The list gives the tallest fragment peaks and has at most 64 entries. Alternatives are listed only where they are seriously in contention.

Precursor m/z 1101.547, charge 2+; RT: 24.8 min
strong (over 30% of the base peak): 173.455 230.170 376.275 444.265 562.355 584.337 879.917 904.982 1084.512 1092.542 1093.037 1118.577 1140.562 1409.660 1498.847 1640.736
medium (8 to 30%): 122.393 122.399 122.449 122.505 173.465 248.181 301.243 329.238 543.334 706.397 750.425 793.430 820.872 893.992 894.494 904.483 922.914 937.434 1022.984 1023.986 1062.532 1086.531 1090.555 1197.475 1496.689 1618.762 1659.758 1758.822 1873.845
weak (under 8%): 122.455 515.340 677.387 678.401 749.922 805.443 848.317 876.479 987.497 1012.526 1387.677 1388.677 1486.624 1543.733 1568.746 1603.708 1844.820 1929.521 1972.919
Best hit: [TMT6plex]-VDVYSPGDNQAQDWK[TMT6plex] with a sodium ion in place of a proton (+21.982 Da); the site is not settled
Probability correct: 90%
Source protein: A-kinase anchor protein 3 (AKAP3, O75969)
Residues: 17-31
Protein's organism: Homo sapiens
Explained peaks: y1 = 376.275 | y2 = 562.355 | y3 = 677.387 | y4 = 805.443 | y5 = 876.479 | y7 = 1118.577 | y10 = 1409.660 | y11 = 1496.689 | y12 = 1659.758 | y13 = 1758.822 | y13^2 = 879.917 | y14 = 1873.845 | y14^2 = 937.434 | b1 = 329.238 | b2 = 444.265 | b3 = 543.334 | b4 = 706.397 | b5 = 793.430 | b8 = 1084.512 | b13 = 1640.736 | a1 = 301.243 | a3 = 515.340 | a4 = 678.401 | precursor-H2O^2 = 1092.542 | precursor-NH3^2 = 1093.037 | intact tag = 230.170

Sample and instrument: The biological source of the sample is Homo sapiens. The enzyme used for digestion was trypsin. The measurements used Orbitrap Fusion as the mass spectrometer and HCD for fragmentation.